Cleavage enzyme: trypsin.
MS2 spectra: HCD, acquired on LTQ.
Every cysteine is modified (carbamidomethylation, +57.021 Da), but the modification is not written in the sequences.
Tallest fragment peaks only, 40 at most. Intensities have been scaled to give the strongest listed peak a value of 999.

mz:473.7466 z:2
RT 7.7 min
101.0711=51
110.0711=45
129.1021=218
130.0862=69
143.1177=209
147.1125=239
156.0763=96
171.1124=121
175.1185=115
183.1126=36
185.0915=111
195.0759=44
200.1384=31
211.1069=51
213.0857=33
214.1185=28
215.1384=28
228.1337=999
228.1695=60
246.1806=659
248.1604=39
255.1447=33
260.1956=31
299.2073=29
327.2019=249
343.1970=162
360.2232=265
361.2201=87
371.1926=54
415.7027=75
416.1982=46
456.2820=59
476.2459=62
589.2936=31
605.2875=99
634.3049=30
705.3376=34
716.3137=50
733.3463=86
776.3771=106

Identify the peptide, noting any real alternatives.
AVAADAAETK 99%

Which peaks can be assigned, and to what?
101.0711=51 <?>
110.0711=45 <?>
129.1021=218 <y1-H2O>
130.0862=69 <y1-NH3>
143.1177=209 <a2>
147.1125=239 <y1>
156.0763=96 <?>
171.1124=121 <b2>
175.1185=115 <?>
183.1126=36 <?>
185.0915=111 <?>
195.0759=44 <?>
200.1384=31 <?>
211.1069=51 <?>
213.0857=33 <?>
214.1185=28 <?>
215.1384=28 <?>
228.1337=999 <?>
228.1695=60 <?>
246.1806=659 <?>
248.1604=39 <y2>
255.1447=33 <?>
260.1956=31 <?>
299.2073=29 <?>
327.2019=249 <?>
343.1970=162 <?>
360.2232=265 <?>
361.2201=87 <?>
371.1926=54 <?>
415.7027=75 <?>
416.1982=46 <?>
456.2820=59 <?>
476.2459=62 <?>
589.2936=31 <?>
605.2875=99 <?>
634.3049=30 <y6>
705.3376=34 <y7>
716.3137=50 <?>
733.3463=86 <?>
776.3771=106 <y8>